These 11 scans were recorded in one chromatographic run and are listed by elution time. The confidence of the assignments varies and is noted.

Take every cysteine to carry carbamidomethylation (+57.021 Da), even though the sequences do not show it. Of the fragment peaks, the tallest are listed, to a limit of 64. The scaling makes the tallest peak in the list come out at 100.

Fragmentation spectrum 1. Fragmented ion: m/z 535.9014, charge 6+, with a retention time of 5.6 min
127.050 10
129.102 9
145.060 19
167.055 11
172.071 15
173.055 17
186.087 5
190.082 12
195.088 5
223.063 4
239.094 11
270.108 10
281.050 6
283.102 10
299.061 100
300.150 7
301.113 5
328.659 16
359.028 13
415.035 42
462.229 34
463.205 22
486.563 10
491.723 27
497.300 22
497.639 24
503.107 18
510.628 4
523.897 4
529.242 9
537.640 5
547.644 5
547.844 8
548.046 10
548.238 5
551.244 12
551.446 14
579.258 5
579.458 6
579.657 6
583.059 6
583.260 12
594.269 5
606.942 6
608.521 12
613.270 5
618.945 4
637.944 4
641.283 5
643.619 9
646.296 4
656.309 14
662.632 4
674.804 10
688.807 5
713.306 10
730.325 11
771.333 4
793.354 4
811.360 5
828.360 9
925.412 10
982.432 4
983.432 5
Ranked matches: {"DGQGTAGGHGSGGGQRPGGGHGSGGGQGPGDGHGSGGGK": 0.90}
Mods: none; Calculated monoisotopic mass: 3209.3716 Da; From protein: Insulin receptor substrate 4 (IRS4, O14654); Observed mass: 3209.365 Da
Fragment assignments:
* 462.229 = y6
* 300.150 = y7^2
* 656.309 = y8
* 328.659 = y8^2
* 771.333 = y9
* 828.360 = y10
* 925.412 = y11
* 463.205 = y11^2
* 982.432 = y12
* 491.723 = y12^2
* 641.283 = y16^2
* 713.306 = y18^2
* 173.055 = b2
* 301.113 = b3
* 129.102 = y1-H2O
* 283.102 = b3-H2O
* 730.325 = b17-H2O^2
* 145.060 = a2
* 172.071 = internal GGG
* 186.087 = internal AGG
* 270.108 = internal PGD
* 983.432 = y12+i

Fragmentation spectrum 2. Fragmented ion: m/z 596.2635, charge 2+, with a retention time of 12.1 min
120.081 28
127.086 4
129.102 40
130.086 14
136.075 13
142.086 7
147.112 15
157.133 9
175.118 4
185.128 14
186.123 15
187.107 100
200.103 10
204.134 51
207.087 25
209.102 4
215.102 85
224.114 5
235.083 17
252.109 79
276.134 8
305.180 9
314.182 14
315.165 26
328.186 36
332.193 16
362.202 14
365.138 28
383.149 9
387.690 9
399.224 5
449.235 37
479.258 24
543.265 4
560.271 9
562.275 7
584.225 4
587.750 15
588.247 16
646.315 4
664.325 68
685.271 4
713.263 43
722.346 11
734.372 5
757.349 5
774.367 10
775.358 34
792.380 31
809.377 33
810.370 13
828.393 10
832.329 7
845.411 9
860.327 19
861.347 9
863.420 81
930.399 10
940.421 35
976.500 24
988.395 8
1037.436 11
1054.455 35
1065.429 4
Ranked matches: {"HNMSGGEFQGK": 0.99}
Mods: none; Calculated monoisotopic mass: 1190.5139 Da; From protein: Mediator of RNA polymerase II transcription subunit 1 (MED1, Q15648); Observed mass: 1190.512 Da
Fragment assignments:
* 147.112 = y1
* 204.134 = y2
* 332.193 = y3
* 479.258 = y4
* 722.346 = y7
* 809.377 = y8
* 940.421 = y9
* 1054.455 = y10
* 252.109 = b2
* 383.149 = b3
* 584.225 = b6
* 713.263 = b7
* 860.327 = b8
* 988.395 = b9
* 129.102 = y1-H2O
* 130.086 = y1-NH3
* 186.123 = y2-H2O
* 187.107 = y2-NH3
* 314.182 = y3-H2O
* 315.165 = y3-NH3
* 1037.436 = y10-NH3
* 235.083 = b2-NH3
* 365.138 = b3-H2O
* 224.114 = a2
* 685.271 = a7
* 587.750 = parent-NH3^2
* 276.134 = internal FQ
* 120.081 = immonium F
* 588.247 = parent-NH3^2+i
Probably mixed in: DVIAQSQSGTGK (2+, m/z 595.80): b2 215.102, y3 305.180, b3 328.186, y4 362.202, b4 399.224, y5 449.235, y7 664.325, y8 792.380, y9 863.420, y10 976.500

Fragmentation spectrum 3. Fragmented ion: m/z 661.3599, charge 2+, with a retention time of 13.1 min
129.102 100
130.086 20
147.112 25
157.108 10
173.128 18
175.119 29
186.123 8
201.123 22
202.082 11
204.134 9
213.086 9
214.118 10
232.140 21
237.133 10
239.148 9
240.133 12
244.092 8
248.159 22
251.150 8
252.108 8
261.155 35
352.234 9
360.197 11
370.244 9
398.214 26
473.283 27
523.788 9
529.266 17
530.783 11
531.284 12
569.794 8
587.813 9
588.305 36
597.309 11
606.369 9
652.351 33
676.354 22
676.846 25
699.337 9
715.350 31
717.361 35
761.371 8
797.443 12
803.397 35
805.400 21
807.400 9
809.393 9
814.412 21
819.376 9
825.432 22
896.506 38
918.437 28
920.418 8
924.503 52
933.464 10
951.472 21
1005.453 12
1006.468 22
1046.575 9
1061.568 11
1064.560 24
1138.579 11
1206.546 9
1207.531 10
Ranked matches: {"RHPASYLVHGGK": 0.90}
Mods: none; Calculated monoisotopic mass: 1320.7051 Da; From protein: Histone lysine demethylase PHF8 (PHF8, Q9UPP1); Observed mass: 1320.705 Da
Fragment assignments:
* 147.112 = y1
* 204.134 = y2
* 261.155 = y3
* 398.214 = y4
* 825.432 = b7
* 924.503 = b8
* 1061.568 = b9
* 531.284 = b9^2
* 588.305 = b11^2
* 129.102 = y1-H2O
* 130.086 = y1-NH3
* 186.123 = y2-H2O
* 797.443 = a7
* 896.506 = a8
* 652.351 = parent-H2O^2
* 252.108 = internal HGG
Probably mixed in: LSNSDSQDIQGR (2+, m/z 660.31): y1 175.119, b2 201.123, y2 232.140, y3 360.197, y4 473.283, y7 803.397, y9 1005.453

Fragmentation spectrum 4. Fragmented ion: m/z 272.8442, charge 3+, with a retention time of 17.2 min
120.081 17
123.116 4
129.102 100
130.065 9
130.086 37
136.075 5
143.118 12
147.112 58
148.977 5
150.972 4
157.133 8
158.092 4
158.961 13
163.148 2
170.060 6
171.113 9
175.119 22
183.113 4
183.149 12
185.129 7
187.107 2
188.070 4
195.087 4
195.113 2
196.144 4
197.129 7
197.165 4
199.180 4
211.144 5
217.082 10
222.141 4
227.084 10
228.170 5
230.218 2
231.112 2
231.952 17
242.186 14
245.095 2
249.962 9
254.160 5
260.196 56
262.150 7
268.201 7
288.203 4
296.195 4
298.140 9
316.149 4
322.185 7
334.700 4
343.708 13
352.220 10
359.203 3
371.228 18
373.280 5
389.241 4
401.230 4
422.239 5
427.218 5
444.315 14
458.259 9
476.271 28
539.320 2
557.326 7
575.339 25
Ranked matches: {"LKVSELK": 0.99}
Mods: none; Calculated monoisotopic mass: 815.5117 Da; Observed mass: 815.511 Da
Fragment assignments:
* 147.112 = y1
* 260.196 = y2
* 389.241 = y3
* 476.271 = y4
* 575.339 = y5
* 352.220 = y6^2
* 242.186 = b2
* 557.326 = b5
* 129.102 = y1-H2O
* 130.086 = y1-NH3
* 371.228 = y3-H2O
* 458.259 = y4-H2O
* 343.708 = y6-NH3^2
* 539.320 = b5-H2O
* 298.140 = internal VSE-H2O
* 316.149 = internal VSE

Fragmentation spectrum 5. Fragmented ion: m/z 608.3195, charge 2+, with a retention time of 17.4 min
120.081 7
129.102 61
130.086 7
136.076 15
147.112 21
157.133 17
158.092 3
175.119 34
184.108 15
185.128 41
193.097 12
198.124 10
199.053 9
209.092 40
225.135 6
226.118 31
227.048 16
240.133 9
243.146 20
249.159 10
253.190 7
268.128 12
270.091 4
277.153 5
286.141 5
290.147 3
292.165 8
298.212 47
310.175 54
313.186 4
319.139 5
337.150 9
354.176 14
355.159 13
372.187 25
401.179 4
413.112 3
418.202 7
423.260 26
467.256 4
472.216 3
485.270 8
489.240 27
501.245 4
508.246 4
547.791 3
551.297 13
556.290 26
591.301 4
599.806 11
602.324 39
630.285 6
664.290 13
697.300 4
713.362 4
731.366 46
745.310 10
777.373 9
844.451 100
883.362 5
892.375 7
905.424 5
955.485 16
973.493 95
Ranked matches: {"NKELEIAQDR": 0.99}
Mods: none; Calculated monoisotopic mass: 1214.6255 Da; From protein: Nucleoprotein TPR (TPR, P12270); Observed mass: 1214.624 Da
Fragment assignments:
* 175.119 = y1
* 290.147 = y2
* 418.202 = y3
* 489.240 = y4
* 602.324 = y5
* 731.366 = y6
* 844.451 = y7
* 973.493 = y8
* 551.297 = y9^2
* 243.146 = b2
* 372.187 = b3
* 485.270 = b4
* 158.092 = y1-NH3
* 401.179 = y3-NH3
* 472.216 = y4-NH3
* 713.362 = y6-H2O
* 955.485 = y8-H2O
* 225.135 = b2-H2O
* 226.118 = b2-NH3
* 354.176 = b3-H2O
* 355.159 = b3-NH3
* 467.256 = b4-H2O
* 599.806 = parent-NH3^2
* 157.133 = internal IA-CO
* 185.128 = internal IA
* 313.186 = internal IAQ

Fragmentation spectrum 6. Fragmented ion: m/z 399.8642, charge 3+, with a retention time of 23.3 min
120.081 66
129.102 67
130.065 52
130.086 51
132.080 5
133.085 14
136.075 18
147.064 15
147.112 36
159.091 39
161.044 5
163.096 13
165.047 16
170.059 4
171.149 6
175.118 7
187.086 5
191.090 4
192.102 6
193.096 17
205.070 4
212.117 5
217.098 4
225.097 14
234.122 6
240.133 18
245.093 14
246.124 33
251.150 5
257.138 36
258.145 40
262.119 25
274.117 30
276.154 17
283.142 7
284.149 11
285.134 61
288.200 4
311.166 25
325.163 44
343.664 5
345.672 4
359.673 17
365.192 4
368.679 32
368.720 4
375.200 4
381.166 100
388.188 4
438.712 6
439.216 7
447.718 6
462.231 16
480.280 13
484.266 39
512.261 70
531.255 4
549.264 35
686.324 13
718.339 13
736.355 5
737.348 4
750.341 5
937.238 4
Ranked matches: {"HFNIHSWEK": 0.99}
Mods: none; Calculated monoisotopic mass: 1196.5727 Da; From protein: Transcriptional regulator Kaiso (ZBTB33, Q86T24); Observed mass: 1196.571 Da
Fragment assignments:
* 147.112 = y1
* 276.154 = y2
* 462.231 = y3
* 549.264 = y4
* 686.324 = y5
* 343.664 = y5^2
* 285.134 = b2
* 512.261 = b4
* 325.163 = b5^2
* 736.355 = b6
* 368.679 = b6^2
* 129.102 = y1-H2O
* 130.086 = y1-NH3
* 258.145 = y2-H2O
* 531.255 = y4-H2O
* 381.166 = b3-H2O
* 718.339 = b6-H2O
* 359.673 = b6-H2O^2
* 257.138 = a2
* 484.266 = a4
* 225.097 = internal HS
* 234.122 = internal FN-CO
* 246.124 = internal SW-CO
* 251.150 = internal IH
* 262.119 = internal FN
* 274.117 = internal SW
* 365.192 = internal NIH
* 375.200 = internal FNI
* 120.081 = immonium F
* 159.091 = immonium W

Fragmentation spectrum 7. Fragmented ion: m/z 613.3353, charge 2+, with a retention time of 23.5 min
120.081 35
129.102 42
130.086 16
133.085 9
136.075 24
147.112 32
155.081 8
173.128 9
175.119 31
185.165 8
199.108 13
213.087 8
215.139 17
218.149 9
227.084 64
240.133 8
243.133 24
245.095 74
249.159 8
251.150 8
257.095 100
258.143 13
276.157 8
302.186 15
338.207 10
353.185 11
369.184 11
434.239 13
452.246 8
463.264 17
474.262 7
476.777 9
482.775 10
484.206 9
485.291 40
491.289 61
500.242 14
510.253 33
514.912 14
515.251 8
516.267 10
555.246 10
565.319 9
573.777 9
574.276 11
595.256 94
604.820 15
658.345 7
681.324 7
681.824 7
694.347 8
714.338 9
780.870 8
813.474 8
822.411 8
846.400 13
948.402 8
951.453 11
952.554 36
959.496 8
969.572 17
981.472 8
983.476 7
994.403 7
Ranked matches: unassigned
Observed mass: 1224.656 Da

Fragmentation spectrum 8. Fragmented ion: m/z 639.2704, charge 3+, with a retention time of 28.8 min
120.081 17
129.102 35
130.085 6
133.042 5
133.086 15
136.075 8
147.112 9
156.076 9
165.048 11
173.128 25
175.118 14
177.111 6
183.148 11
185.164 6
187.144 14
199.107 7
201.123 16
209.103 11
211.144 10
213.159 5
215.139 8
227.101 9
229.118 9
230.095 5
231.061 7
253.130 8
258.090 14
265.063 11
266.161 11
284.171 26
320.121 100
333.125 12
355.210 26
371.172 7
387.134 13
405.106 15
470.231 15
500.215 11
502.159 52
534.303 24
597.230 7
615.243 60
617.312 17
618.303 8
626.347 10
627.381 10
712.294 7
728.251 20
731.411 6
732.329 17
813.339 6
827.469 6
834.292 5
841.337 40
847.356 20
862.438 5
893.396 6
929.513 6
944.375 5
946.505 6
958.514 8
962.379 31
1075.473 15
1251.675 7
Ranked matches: {"LPCEDPELDDDFDAHK": 0.98}
Mods: only the fixed ones; Calculated monoisotopic mass: 1914.7942 Da; From protein: Histone-lysine N-methyltransferase 2D (KMT2D, O14686); Observed mass: 1914.789 Da
Fragment assignments:
* 147.112 = y1
* 284.171 = y2
* 355.210 = y3
* 470.231 = y4
* 732.329 = y6
* 847.356 = y7
* 962.379 = y8
* 1075.473 = y9
* 211.144 = b2
* 371.172 = b3
* 500.215 = b4
* 615.243 = b5
* 712.294 = b6
* 841.337 = b7
* 129.102 = y1-H2O
* 130.085 = y1-NH3
* 266.161 = y2-H2O
* 944.375 = y8-H2O
* 597.230 = b5-H2O
* 183.148 = a2
* 813.339 = a7
* 387.134 = internal PCE
* 405.106 = internal CED
* 502.159 = internal PCED
* 728.251 = internal PCEDPE
* 120.081 = immonium F
* 133.042 = immonium C(cam)

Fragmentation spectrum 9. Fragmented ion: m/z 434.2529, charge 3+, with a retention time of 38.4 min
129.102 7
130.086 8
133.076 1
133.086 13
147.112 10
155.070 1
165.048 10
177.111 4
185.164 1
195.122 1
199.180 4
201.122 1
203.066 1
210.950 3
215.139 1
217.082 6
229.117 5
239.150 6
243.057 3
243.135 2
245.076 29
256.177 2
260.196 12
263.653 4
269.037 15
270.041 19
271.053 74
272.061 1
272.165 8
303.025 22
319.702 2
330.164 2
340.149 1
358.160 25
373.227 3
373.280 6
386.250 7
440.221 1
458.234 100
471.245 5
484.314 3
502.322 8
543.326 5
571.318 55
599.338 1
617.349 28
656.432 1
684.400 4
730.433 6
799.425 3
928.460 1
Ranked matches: {"VRSDLLDELIK": 0.99}
Mods: none; Calculated monoisotopic mass: 1299.7398 Da; From protein: Transcriptional regulator Kaiso (ZBTB33, Q86T24); Observed mass: 1299.737 Da
Fragment assignments:
* 147.112 = y1
* 260.196 = y2
* 373.280 = y3
* 502.322 = y4
* 617.349 = y5
* 730.433 = y6
* 256.177 = b2
* 458.234 = b4
* 571.318 = b5
* 684.400 = b6
* 799.425 = b7
* 129.102 = y1-H2O
* 130.086 = y1-NH3
* 484.314 = y4-H2O
* 599.338 = y5-H2O
* 239.150 = b2-NH3
* 440.221 = b4-H2O
* 543.326 = a5
* 201.122 = internal DL-CO
* 203.066 = internal SD
* 215.139 = internal EL-CO
* 217.082 = internal DE-CO
* 229.117 = internal DL
* 243.135 = internal EL
* 245.076 = internal DE
* 340.149 = internal LDE-H2O
* 358.160 = internal LDE
* 471.245 = internal LLDE

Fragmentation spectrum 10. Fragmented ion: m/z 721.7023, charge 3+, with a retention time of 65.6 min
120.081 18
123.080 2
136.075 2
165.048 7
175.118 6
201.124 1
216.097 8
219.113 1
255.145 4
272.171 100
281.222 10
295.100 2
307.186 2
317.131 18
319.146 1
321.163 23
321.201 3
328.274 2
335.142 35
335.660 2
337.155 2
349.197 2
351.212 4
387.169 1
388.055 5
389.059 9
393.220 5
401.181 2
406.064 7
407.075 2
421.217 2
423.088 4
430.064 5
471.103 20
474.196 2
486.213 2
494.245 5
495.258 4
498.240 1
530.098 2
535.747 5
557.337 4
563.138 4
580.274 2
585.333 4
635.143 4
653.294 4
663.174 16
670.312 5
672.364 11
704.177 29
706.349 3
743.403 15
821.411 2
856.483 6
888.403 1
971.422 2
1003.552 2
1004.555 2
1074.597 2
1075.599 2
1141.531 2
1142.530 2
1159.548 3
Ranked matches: not identified
Observed mass: 2162.085 Da

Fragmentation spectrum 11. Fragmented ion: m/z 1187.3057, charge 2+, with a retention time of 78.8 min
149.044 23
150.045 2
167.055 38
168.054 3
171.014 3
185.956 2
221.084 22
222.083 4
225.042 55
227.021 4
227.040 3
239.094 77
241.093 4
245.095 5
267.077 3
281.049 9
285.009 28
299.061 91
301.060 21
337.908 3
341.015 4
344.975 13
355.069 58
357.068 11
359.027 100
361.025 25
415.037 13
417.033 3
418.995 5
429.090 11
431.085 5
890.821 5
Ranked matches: none found
Observed mass: 2372.597 Da

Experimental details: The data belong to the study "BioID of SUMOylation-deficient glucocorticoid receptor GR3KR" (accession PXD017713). This one is from Homo sapiens. Sample details: strain: Flp-In 293 T-REx; material: cells; genotype: BirA*-GR3KR SUMOylation-deficient glucocorticoid receptor (K277,293,703R), tetracycline-inducible; treatment: dexamethasone; time: 6 h; extract: Strep-Tactin biotin pull-down. Proteins were subjected to digestion with trypsin. Mass spectrometer: LTQ Orbitrap Elite. Fragmentation method: HCD.